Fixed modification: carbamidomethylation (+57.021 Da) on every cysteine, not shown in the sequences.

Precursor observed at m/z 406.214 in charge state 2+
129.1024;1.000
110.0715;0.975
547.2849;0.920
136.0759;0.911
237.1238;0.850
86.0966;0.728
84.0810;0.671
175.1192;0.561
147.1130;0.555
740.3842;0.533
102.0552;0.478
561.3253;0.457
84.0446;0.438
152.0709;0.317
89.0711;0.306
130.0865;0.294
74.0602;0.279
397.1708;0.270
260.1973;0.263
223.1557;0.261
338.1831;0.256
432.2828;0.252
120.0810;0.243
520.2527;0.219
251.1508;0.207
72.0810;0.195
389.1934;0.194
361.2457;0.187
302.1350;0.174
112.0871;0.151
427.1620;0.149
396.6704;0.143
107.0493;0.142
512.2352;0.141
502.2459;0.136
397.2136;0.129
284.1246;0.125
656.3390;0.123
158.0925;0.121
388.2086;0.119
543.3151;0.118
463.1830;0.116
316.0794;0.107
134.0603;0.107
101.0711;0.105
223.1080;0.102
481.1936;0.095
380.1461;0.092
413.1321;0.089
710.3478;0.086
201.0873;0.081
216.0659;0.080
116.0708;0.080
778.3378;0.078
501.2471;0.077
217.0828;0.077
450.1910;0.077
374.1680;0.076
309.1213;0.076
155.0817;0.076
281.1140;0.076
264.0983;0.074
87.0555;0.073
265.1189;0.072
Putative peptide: TN[Deamidated]YTALK (confidence 0.99)
Modifications: deamidation on N2
Bonds covered: 5 of 6
Precursor neutral mass: 810.413 Da
Residues the ladder does not order: T1-N2
Fragment annotation: 147.1130: y1, 260.1973: y2, 432.2828: y4, 217.0828: b2, 380.1461: b3, 481.1936: b4, 129.1024: y1-18, 130.0865: y1-17, 463.1830: b4-18, 74.0602: a1, 84.0810: K-17 immonium, 86.0966: L/I immonium, 136.0759: Y immonium

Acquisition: organism=Borreliella burgdorferi.